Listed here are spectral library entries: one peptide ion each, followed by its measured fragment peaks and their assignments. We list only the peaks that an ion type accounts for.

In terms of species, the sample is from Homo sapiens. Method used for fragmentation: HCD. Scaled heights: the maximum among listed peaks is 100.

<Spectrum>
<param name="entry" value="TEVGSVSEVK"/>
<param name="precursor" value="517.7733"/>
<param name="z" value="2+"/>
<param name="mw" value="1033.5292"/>
<mz>129.103 130.087 147.113 203.103 213.087 231.098 246.181 316.150 330.166 375.227 462.256 561.328 648.358 687.366 705.379 786.436 804.447 933.491</mz>
<intensity>8.7 4.2 9.5 87.5 3.4 100.0 13.7 4.1 5.3 3.4 13.3 8.1 11.9 3.5 74.2 4.4 87.1 3.8</intensity>
<annotation>"y1-18" "y1-17" "y1" "a2" "b2-18" "b2" "y2" "int VSE" "b3" "y3" "y4" "y5" "y6" "y7-18" "y7" "y8-18" "y8" "y9"</annotation>
</Spectrum>
Est. probability: 0.99

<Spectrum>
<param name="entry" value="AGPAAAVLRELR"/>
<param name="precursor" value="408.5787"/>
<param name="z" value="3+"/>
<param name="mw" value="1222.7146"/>
<mz>101.071 112.087 115.087 127.087 129.066 141.102 143.081 155.081 158.093 169.097 175.119 214.119 226.119 240.133 288.203 311.171 365.892 417.245 428.772 464.290 499.809 548.334 556.319 576.846 669.403 768.471 839.509 910.547 981.582</mz>
<intensity>8.1 4.3 18.8 20.4 9.8 26.1 12.4 11.2 4.7 15.8 30.2 10.0 7.6 5.6 42.0 4.0 5.6 6.7 11.5 45.0 100.0 16.7 9.3 7.2 25.1 11.2 12.6 6.3 4.1</intensity>
<annotation>"a2" "imm. R-17" "int AA-28" "int GP-28" "b2" "int PA-28" "int AA" "int GP" "y1-17" "int PA" "y1" "int AAA" "b3" "int PAA" "y2" "int PAAA" "y10^3" "y3" "y7^2" "y8^2" "y9^2" "y10^2" "y4-17" "y11^2" "y5-17" "y6-17" "y7-17" "y8-17" "y9-17"</annotation>
</Spectrum>
Est. probability: 0.99

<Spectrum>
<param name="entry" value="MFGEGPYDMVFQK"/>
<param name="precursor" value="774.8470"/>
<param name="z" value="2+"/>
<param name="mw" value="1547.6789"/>
<mz>120.081 129.103 147.113 187.071 205.096 244.094 251.121 257.160 258.145 275.170 276.133 279.116 334.139 336.137 376.148 422.239 433.170 437.182 465.180 514.247 521.310 652.348 767.373 930.435 1027.492 1084.512 1213.556 1270.579 1417.643</mz>
<intensity>29.4 11.5 11.2 7.5 8.4 9.7 100.0 6.7 9.8 8.6 6.9 34.9 10.7 30.6 7.2 36.8 6.4 9.4 6.8 10.7 13.3 17.3 18.0 8.1 35.0 56.8 8.9 47.5 7.9</intensity>
<annotation>"imm. F" "y1-18" "y1" "int GE" "int FG" "int GEG" "a2" "y2-18" "y2-17" "y2" "int FQ" "b2" "int FGE" "b3" "int PYD" "y3" "int GPYD" "a4" "b4" "y8^2" "y4" "y5" "y6" "y7" "y8" "y9" "y10" "y11" "y12"</annotation>
</Spectrum>
Est. probability: 0.99

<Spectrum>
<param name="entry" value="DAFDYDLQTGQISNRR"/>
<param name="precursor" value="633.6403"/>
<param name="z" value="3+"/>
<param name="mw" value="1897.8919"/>
<mz>120.080 136.075 159.076 173.128 175.119 187.071 201.123 235.107 251.102 263.102 279.097 334.139 394.123 466.255 515.267 530.285 541.191 586.827 628.351 644.340 725.872 774.379 783.385 813.431 856.919 914.478 1042.537</mz>
<intensity>94.6 20.6 58.9 6.1 18.8 24.3 6.6 11.7 9.5 16.0 9.4 5.2 16.9 9.8 8.7 15.1 5.3 94.4 5.7 46.9 100.0 7.6 97.8 10.9 52.2 18.7 7.9</intensity>
<annotation>"imm. F" "imm. Y" "a2" "int IS-28" "y1" "b2" "int IS" "int FD-28" "int DY-28" "int FD" "int DY" "b3" "int DYD" "y8^2" "y4-17" "y9^2" "int FDYD" "y10^2" "y5-17" "y11^2" "y12^2" "y13-18^2" "y13^2" "y7-17" "y14^2" "y8-17" "y9-17"</annotation>
</Spectrum>
Est. probability: 0.99